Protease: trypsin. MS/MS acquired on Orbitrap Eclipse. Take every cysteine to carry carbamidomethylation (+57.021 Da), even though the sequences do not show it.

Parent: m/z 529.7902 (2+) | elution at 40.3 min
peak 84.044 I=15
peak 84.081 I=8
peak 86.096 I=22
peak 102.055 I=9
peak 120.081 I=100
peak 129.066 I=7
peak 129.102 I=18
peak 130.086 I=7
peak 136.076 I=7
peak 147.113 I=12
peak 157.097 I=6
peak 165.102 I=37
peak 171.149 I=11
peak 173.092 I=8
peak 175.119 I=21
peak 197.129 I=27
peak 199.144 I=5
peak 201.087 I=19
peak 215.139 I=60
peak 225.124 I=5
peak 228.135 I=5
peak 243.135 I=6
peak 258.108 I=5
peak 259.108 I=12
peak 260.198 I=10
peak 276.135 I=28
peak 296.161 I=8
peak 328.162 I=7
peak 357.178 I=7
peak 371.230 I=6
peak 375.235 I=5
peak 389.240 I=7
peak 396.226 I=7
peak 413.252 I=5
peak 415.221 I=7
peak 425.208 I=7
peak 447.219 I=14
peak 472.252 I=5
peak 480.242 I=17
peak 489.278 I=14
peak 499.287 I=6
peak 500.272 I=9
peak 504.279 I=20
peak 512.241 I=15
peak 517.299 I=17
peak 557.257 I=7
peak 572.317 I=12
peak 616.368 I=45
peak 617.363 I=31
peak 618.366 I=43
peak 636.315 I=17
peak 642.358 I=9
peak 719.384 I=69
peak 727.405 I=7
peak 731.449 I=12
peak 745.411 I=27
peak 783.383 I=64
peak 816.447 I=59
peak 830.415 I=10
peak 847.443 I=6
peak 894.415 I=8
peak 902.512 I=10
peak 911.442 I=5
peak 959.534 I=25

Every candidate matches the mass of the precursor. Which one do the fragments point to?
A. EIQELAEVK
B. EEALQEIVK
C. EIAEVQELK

(C)
Matched b and y ion counts: 3 for A, 2 for B and 8 for C.

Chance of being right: 99%
Annotated peaks: 84.044 is Imm-E-H2O; 84.081 is Imm-K-NH3; 86.096 is Imm-L/I; 102.055 is a1; 129.102 is y1-H2O; 130.086 is y1-NH3; 147.113 is y1; 215.139 is a2; 225.124 is b2-H2O; 243.135 is b2; 260.198 is y2; 296.161 is b3-H2O; 357.178 is internal EVQ; 371.230 is y3-H2O; 389.240 is y3; 425.208 is b4-H2O; 499.287 is y4-H2O; 500.272 is y4-NH3; 517.299 is y4; 616.368 is y5; 727.405 is y6-H2O; 745.411 is y6; 816.447 is y7